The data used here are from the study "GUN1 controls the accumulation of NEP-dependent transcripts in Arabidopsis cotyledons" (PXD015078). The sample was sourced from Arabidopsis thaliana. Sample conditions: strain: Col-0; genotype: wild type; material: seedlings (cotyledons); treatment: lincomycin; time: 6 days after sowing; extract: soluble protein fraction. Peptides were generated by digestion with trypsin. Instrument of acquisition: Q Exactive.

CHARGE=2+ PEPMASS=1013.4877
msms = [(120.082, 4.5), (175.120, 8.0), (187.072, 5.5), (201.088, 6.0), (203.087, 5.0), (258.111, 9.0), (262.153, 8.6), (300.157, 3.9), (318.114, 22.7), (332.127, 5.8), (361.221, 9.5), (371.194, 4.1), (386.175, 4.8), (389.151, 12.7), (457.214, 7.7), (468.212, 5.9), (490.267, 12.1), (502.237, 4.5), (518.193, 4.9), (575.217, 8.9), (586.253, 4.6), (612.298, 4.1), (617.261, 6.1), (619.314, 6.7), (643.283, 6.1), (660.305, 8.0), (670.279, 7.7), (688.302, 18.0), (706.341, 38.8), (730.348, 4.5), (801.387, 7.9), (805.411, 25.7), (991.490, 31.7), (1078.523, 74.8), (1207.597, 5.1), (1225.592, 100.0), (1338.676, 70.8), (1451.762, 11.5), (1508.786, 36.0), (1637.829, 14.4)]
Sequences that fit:
1. ADMAEGLLFSWVSEEVSR | almost certain, 99%
PTMs: none
Calculated monoisotopic mass: 2024.9513 Da
Mass error: +4.7 ppm
Matched intensity: 90%
Cleavages seen: 16 of 17
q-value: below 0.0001
Observed mass: 2024.961 Da
Peak assignments: F immonium 120.082, y1 175.120, b2 187.072, int. AE 201.088, int. MA 203.087, int. AEG 258.111, y2 262.153, int. EGL 300.157, b3 318.114, int. MAE 332.127, y3 361.221, int. AEGL 371.194, b4 389.151, y4 490.267, b5 518.193, b6 575.217, y5 619.314, a7 660.305, b7 688.302, y6 706.341, b8 801.387, y7 805.411, y8 991.490, y9 1078.523, y10 1225.592, y11 1338.676, y12 1451.762, y13 1508.786, y14 1637.829